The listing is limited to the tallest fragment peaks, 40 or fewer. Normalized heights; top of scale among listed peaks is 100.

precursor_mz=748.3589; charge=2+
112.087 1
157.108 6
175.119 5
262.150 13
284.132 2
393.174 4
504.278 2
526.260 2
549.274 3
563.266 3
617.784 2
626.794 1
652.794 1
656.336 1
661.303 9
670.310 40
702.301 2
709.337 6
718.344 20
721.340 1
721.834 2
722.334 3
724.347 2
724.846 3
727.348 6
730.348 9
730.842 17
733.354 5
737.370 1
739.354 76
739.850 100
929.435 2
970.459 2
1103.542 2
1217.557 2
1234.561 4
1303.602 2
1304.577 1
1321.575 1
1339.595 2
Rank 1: QLERENAELESR, carrying a sodium ion in place of a proton (+21.982 Da) at an undetermined site
Confidence: 40%
Annotated peaks: 739.85 prec-NH3++, 739.35 prec-H2O++, 262.15 y2, 661.30 b11++, 157.11 y1-H2O, 175.12 y1, 1234.56 b10, 393.17 b3, 549.27 b4, 504.28 y4, 617.78 b10++, 929.44 y8-H2O, 1103.54 y9, 1303.60 b11-H2O, 112.09 immonium R-NH3, 1304.58 b11-NH3, 652.79 b11-NH3++

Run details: Species in the dataset: Homo sapiens and Mus musculus. Protease: trypsin. MS used: Q Exactive.